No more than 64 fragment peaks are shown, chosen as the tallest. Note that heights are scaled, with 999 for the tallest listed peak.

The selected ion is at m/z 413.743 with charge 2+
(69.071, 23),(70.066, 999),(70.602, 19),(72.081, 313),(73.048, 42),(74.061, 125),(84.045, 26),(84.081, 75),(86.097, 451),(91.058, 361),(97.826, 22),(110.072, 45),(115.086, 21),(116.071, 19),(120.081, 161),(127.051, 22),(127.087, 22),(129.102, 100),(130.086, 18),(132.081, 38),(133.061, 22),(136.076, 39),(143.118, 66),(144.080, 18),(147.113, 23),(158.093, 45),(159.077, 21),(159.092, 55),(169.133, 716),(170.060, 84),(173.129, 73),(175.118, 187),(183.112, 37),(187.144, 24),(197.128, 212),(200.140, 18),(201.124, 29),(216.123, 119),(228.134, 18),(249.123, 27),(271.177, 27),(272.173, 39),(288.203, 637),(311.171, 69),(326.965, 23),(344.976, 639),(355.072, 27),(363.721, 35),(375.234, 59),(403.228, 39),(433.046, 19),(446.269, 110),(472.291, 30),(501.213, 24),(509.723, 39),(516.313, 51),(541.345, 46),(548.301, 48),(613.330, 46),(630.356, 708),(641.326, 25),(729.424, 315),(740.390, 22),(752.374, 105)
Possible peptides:
1. PVNLDLR (95%)
Calculated mass: 825.4709 Da
Explained intensity: 61%
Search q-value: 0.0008
Measured neutral mass: 825.471 Da
Order not shown by the fragments: none
Peak labels:
70.066  imm(P)
169.133  a2
630.356  y5
288.203  y2
86.097  imm(L/I)
729.424  y6
72.081  imm(V)
197.128  b2
175.118  y1
311.171  b3
516.313  y4
613.330  y5-NH3
158.093  y1-NH3
403.228  y3
271.177  y2-NH3
200.140  internal NL-CO
228.134  internal NL

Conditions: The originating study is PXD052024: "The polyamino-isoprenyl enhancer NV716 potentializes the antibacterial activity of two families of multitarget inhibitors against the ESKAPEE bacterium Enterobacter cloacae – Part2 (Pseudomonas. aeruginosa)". Organism: Pseudomonas aeruginosa BWHPSA046. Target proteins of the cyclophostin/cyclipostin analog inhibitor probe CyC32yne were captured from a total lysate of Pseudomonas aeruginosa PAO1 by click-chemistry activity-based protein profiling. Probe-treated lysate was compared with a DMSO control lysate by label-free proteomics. The proteins had been digested by trypsin. MS/MS acquired on Q Exactive Plus. Note that fragments of known charge are reported as if singly charged.